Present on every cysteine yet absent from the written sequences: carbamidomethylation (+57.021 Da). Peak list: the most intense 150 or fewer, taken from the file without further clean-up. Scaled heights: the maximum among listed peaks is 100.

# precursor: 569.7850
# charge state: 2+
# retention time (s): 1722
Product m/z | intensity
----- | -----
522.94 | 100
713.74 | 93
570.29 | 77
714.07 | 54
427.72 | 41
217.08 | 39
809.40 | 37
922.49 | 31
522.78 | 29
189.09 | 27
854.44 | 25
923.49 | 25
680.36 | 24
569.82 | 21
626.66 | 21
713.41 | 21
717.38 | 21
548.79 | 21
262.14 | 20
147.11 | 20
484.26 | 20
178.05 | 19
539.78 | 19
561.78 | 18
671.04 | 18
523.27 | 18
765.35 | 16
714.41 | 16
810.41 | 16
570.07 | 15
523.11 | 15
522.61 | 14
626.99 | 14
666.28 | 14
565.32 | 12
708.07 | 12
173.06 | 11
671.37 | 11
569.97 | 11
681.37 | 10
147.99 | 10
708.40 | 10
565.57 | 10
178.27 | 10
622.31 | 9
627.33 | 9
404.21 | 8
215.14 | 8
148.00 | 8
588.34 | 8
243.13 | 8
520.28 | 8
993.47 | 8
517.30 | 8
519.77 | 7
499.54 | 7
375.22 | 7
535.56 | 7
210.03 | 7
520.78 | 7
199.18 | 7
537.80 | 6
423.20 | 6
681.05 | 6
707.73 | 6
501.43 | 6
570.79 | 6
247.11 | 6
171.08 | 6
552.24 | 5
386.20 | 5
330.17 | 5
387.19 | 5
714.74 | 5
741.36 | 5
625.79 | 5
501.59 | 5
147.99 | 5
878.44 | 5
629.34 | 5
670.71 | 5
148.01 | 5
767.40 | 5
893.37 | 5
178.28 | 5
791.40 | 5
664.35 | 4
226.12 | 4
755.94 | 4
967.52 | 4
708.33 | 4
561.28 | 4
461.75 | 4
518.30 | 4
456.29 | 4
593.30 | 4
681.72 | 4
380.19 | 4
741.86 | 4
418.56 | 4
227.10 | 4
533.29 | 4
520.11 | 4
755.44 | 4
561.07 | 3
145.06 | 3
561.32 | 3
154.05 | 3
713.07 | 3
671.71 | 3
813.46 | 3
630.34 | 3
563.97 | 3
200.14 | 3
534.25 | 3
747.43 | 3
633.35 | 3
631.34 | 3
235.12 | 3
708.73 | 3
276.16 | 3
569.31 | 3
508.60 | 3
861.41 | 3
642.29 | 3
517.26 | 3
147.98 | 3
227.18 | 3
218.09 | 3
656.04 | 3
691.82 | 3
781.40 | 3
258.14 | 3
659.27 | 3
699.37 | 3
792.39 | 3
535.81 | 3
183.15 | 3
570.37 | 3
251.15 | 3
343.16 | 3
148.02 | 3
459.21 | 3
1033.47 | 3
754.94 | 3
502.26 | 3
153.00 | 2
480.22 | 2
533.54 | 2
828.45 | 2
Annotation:
y1 +K	147.11
y2 +E	276.16
y3 +Q	404.21
y4 +L	517.30
y5 +Y	680.36
y6 +E	809.40
y7 +I	922.49
y7++	461.75
b2 +SE	217.08
b3 +I	330.17
b4 +E	459.21
y2-H2O	258.14
y3-H2O	386.20
y3-NH3	387.19
y6-H2O	791.40
y8-H2O++	517.26
a2	189.09
b2 M+1	218.09
y4 M+1	518.30
y6 M+1	810.41
y7 M+1	923.49
Match: SEIEYLQEK
Estimated confidence: 0.99
PTMs: none
Chemical formula: C50H79N11O19
Calculated monoisotopic mass: 1137.5554 Da
Mass error: +0.1 ppm
Backbone bonds with an ion: 7 of 8
Source protein: Centlein (CNTLN, Q9NXG0)
Residues: 466-474
Neutral mass: 1137.555 Da

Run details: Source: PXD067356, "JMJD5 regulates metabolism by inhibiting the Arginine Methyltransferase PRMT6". Organisms in this study: Homo sapiens and Mus musculus. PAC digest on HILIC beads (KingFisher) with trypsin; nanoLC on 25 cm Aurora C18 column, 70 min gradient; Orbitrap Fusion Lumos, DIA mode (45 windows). The sample: genotype: JMJD5 wild type. Protease: trypsin. Instrument: Orbitrap Fusion Lumos (fragmentation by HCD).